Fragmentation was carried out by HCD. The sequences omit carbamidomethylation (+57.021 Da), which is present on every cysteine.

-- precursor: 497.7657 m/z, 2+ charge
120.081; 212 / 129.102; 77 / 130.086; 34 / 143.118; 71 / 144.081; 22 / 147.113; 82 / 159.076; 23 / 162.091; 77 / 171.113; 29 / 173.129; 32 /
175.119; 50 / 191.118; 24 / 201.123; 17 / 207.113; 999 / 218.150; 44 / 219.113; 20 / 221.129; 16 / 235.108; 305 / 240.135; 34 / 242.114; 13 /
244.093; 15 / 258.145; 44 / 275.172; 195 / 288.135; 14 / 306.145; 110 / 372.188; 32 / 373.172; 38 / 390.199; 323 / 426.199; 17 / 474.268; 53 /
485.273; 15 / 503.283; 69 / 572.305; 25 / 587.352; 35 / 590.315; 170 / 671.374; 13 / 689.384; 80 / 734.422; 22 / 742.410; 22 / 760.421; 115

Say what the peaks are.
147.113,y1 +K
218.150,y2 +A
275.172,y3 +G
390.199,y4 +N[Deamidated]
503.283,y5 +L
590.315,y6 +S
689.384,y7 +V
760.421,y8 +A
235.108,b2 +SF
306.145,b3 +A
129.102,y1-H2O
130.086,y1-NH3
201.123,y2-NH3
258.145,y3-NH3
372.188,y4-H2O
373.172,y4-NH3
572.305,y6-H2O
671.374,y7-H2O
742.410,y8-H2O
288.135,b3-H2O
207.113,a2
143.118,internal AV-CO
171.113,internal AV
191.118,internal FA-CO
219.113,internal FA
244.093,internal N[Deamidated]GA
120.081,F immonium

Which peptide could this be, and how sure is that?
SFAVSLN[Deamidated]GAK
Match probability: 0.99

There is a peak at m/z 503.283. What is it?
That's y5 at m/z 503.283, in other words the last 5 residues (LNGAK), charge 1+.